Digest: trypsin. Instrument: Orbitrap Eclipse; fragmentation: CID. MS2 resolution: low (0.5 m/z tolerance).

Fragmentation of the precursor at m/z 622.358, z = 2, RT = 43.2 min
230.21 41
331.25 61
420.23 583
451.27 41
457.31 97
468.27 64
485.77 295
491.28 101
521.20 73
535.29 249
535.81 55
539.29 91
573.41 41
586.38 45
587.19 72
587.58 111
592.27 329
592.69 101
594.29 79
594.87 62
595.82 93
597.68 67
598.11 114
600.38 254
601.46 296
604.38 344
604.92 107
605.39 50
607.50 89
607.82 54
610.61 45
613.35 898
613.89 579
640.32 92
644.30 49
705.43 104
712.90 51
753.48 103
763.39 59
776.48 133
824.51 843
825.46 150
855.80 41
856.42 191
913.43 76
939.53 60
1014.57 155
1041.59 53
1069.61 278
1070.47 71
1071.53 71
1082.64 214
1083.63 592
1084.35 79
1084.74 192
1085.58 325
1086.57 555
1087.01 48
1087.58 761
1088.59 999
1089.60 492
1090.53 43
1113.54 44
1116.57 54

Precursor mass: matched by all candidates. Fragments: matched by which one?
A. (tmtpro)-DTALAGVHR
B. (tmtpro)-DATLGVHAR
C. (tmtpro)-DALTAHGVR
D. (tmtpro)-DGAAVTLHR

Option C: (tmtpro)-DALTAHGVR.

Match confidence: firm
Peak identities: 331.25 y3; 420.23 b1; 451.27 y4-NH3; 457.31 b6 2+; 468.27 y4; 485.77 b7 2+; 491.28 b2; 535.29 b8 2+; 539.29 y5; 586.38 b3-H2O; 604.38 b3; 613.35 prec-H2O 2+; 640.32 y6; 705.43 b4; 753.48 y7; 776.48 b5; 824.51 y8; 825.46 y8 13C; 913.43 b6; 1041.59 a8; 1069.61 b8; 1070.47 b8 13C